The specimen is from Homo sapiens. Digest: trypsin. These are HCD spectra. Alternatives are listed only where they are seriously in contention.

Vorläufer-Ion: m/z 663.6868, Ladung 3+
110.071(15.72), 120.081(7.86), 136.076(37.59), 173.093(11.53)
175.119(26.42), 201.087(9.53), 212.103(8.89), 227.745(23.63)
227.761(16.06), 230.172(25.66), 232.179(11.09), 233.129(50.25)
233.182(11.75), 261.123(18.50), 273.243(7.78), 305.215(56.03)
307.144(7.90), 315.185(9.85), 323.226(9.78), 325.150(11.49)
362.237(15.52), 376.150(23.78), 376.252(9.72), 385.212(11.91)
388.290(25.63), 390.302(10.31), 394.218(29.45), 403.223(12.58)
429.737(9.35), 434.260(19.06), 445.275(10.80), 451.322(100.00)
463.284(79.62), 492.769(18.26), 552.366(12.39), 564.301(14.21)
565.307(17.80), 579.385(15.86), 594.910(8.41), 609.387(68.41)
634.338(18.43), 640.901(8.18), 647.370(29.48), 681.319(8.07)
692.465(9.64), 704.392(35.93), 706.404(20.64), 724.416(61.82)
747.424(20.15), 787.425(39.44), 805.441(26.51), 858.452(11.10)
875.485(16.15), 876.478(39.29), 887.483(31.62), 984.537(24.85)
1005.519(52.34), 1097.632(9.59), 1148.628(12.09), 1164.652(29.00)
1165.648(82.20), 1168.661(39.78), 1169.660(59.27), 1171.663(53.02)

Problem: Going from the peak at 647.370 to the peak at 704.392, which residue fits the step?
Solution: The gap comes to 57.022. The residue that fits is glycine (G), residue mass 57.021.

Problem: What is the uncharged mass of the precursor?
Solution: The value is 1988.039 Da, the product of (m/z − 1.00728) and 3.

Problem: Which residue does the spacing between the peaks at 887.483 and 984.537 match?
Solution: A residue mass of 97.053, that of proline (P), matches the observed gap of 97.054.

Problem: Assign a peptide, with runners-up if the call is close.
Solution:
1. [TMTpro]-GTPSGTAEPYDGTK[TMTpro] - 0.99

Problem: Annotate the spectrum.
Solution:
451.322 y1
552.366 y2
609.387 y3
724.416 y4
887.483 y5
984.537 y6
492.769 y6++
362.237 b1
463.284 b2
647.370 b4
704.392 b5
805.441 b6
876.478 b7
1005.519 b8
706.404 y4-H2O
445.275 b2-H2O
787.425 b6-H2O
173.093 internal TA
201.087 internal AE
233.129 internal PY-CO
261.123 internal PY
376.150 internal PYD
136.076 imm. Y
305.215 whole tag

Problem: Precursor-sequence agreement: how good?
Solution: Error +1.9 ppm vs. calculated m/z 663.6855.

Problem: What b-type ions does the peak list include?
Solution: b1, b2, b4, b5, b6, b7 and b8.